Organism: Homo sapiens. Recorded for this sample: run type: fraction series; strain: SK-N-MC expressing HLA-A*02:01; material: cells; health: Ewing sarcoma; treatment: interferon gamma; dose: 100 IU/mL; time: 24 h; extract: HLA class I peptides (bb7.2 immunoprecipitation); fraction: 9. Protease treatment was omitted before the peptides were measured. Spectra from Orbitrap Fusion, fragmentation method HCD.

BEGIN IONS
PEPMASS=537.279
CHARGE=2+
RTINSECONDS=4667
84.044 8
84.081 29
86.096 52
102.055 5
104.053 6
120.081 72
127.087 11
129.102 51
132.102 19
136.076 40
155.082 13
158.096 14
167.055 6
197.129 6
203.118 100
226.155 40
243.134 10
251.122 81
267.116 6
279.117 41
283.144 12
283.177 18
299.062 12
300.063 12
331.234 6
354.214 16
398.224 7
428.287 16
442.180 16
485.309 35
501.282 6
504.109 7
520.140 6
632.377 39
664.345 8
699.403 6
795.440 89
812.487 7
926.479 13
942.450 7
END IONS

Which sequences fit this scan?
1. FMYFGPKAL, 99%

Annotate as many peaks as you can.
| m/z | ion |
|---|---|
| 795.440 | y7 |
| 251.122 | a2 |
| 120.081 | imm F |
| 86.096 | imm L/I |
| 279.117 | b2 |
| 136.076 | imm Y |
| 226.155 | internal PK |
| 632.377 | y6 |
| 485.309 | y5 |
| 84.081 | imm K-NH3 |
| 132.102 | y1 |
| 283.177 | internal GPK |
| 354.214 | internal GPKA |
| 442.180 | b3 |
| 428.287 | y4 |
| 155.082 | internal GP |
| 926.479 | y8 |
| 127.087 | internal GP-CO |
| 398.224 | y7++ |
| 942.450 | b8 |
| 331.234 | y3 |
| 104.053 | imm M |

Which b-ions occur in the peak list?
b2, b3 and b8.

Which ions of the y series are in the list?
y1, y3, y4, y5, y6, y7 and y8.

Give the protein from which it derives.
Endonuclease 8-like 3 (NEIL3, Q8TAT5), residues 84 to 92.

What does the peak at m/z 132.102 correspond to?
It is y1 at m/z 132.102: the last residue (L), charge 1+.